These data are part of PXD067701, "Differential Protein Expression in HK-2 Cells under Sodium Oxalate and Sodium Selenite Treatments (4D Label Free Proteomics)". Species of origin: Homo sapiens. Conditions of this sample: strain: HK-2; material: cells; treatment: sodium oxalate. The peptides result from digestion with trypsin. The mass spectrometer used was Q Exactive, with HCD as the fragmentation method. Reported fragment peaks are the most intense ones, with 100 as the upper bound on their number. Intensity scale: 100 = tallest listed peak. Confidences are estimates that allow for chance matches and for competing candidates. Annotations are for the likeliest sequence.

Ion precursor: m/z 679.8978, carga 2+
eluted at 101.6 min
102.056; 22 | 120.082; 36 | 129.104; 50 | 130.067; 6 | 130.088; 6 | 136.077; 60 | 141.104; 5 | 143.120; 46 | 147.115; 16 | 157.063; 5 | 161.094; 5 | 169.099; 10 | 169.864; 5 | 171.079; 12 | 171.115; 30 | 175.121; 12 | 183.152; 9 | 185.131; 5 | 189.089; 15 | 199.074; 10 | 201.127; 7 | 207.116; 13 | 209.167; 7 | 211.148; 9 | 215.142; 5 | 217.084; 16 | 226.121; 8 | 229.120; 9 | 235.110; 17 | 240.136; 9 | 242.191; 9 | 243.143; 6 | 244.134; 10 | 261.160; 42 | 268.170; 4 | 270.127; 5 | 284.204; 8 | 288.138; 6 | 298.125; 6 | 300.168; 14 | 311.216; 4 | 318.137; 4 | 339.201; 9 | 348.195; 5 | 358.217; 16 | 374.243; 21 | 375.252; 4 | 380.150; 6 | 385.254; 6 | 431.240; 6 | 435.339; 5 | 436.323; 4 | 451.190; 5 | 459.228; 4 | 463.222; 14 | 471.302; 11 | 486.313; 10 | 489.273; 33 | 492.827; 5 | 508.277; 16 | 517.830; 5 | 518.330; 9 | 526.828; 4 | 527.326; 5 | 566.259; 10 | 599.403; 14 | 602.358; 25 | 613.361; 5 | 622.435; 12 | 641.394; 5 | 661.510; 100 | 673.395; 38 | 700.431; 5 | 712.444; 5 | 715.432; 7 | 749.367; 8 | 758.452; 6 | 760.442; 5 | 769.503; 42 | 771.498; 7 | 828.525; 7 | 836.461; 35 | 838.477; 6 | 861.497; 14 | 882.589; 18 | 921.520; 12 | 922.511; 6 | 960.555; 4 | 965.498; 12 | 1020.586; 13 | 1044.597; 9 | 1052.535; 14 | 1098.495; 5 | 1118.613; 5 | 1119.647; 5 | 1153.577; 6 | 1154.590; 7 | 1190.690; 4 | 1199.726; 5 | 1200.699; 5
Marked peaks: y1 175.121; y6 758.452; y7 921.520; y8 1020.586; y9 1119.647; y10 1190.690; b2 169.099; b3 240.136; b4 339.201; a2 141.104; imm. E 102.056; imm. Y 136.077
Interpretation: APAVVYIEILDR
Chance of being right: 70%
Other contenders: another sequence or form, 30%